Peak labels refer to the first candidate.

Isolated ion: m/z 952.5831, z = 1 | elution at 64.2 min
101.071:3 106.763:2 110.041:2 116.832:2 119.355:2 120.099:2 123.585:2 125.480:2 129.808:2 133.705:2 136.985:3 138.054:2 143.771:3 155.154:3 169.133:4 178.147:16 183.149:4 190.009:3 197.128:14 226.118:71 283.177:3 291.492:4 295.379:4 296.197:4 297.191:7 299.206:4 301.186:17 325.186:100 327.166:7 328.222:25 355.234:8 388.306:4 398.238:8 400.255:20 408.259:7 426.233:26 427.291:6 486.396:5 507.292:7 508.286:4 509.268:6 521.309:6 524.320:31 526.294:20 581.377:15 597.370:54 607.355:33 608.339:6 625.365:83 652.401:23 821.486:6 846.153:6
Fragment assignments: 325.186 is internal-PQV, 625.365 is b6, 597.370 is a6, 607.355 is b6-H2O, 426.233 is internal-TPQV, 328.222 is y3, 652.401 is y6, 526.294 is b5, 301.186 is b3, 398.238 is b4, 327.166 is internal-TPQ, 821.486 is b8, 521.309 is internal-PQVPV, 509.268 is b5-NH3, 608.339 is b6-NH3, 427.291 is y4, 508.286 is b5-H2O, 296.197 is internal-VPV, 101.071 is Q immonium
Match: KATPQVPVL (0.99)
Modifications: none
Formula: C44H77N11O12
Monoisotopic mass: 951.5753 Da
Precursor error: +0.5 ppm
Intensity explained: 62%
Cleavages seen: 5 of 8
Species: Homo sapiens
Precursor neutral mass: 951.576 Da

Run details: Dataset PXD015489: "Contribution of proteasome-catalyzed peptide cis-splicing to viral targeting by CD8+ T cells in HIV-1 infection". Species of origin: Homo sapiens. The sample: strain: CD4.221 HLA-C*03:03 transfectant; material: B cell line cells; treatment: HIV-1 NL4-3 infection; extract: HLA class I-bound peptides (W6/32 immunoprecipitation). Data were acquired on peptides that had not been treated with a protease. Instrument: Orbitrap Fusion Lumos.